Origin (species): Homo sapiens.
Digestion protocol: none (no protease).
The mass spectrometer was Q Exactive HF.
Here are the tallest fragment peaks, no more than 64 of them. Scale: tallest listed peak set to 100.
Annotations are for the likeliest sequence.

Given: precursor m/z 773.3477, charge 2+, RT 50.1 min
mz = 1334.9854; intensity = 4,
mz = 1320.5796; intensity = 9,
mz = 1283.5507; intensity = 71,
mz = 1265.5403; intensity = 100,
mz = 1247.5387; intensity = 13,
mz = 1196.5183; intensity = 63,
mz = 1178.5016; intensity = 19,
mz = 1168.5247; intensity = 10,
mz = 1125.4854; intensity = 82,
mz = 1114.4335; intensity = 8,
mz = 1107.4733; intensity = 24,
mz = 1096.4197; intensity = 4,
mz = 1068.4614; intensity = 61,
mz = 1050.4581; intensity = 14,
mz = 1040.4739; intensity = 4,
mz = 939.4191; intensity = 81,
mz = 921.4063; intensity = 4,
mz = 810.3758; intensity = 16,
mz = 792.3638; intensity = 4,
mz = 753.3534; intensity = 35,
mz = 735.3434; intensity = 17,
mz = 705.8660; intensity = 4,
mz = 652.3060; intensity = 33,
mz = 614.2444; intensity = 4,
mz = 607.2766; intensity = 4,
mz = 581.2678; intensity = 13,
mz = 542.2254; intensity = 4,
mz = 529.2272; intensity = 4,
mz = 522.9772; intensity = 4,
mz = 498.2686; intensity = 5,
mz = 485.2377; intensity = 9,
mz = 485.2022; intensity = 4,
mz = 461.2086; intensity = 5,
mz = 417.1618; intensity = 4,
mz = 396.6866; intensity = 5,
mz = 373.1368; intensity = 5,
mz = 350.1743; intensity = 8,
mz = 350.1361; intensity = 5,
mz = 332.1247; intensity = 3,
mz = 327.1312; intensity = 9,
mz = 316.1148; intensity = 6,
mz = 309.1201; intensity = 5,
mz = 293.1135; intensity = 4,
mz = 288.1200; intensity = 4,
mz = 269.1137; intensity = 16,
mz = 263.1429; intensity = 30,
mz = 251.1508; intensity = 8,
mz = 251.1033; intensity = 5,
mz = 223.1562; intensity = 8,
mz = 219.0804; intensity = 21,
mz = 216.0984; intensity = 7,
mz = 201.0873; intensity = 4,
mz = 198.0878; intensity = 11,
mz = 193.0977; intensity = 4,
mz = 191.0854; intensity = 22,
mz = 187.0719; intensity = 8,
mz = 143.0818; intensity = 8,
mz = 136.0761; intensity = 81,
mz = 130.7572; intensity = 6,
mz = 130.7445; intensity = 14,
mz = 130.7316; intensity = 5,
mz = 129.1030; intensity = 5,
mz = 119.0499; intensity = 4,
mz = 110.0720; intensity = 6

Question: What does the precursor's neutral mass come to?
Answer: Applying (m/z − 1.00728) × 2 yields 1544.681 Da.

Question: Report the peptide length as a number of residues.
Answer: Residues: 15.

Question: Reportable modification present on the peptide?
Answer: No modification to report.

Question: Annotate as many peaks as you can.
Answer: b13-H2O 1265.5403 | b11 1125.4854 | b9 939.4191 | b13 1283.5507 | b12 1196.5183 | b10 1068.4614 | b7 753.3534 | b6 652.3060 | y2 263.1429 | b11-H2O 1107.4733 | internal SM-CO 191.0854 | internal SM 219.0804 | b12-H2O 1178.5016 | b7-H2O 735.3434 | b8 810.3758 | b10-H2O 1050.4581 | b5 581.2678 | internal SQ-H2O 198.0878 | a12 1168.5247 | b2 251.1508 | a2 223.1562 | y3 350.1743 | internal DA 187.0719 | internal SQ 216.0984 | H immonium 110.0720 | internal GEE 316.1148 | b8-H2O 2+ 396.6866 | b9-H2O 2+ 461.2086 | internal GEEG 373.1368 | internal DAT 288.1200 | b8-H2O 792.3638 | internal TGEE 417.1618 | b9-H2O 921.4063 | y6 607.2766

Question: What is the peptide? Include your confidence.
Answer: HISQDATGEEGASML (very strong)

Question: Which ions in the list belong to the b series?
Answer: b2, b5, b6, b7, b8, b9, b10, b11, b12 and b13.

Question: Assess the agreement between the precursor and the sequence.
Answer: Compared with the calculated m/z (773.3461), the error amounts to +2.0 ppm.

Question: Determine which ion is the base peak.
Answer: m/z 1265.5403, ion b13-H2O, the first 13 residues (HISQDATGEEGAS), charge 1+ after loss of water.

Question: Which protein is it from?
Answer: 60S ribosomal export protein NMD3 (NMD3, Q96D46), residues 488 to 502.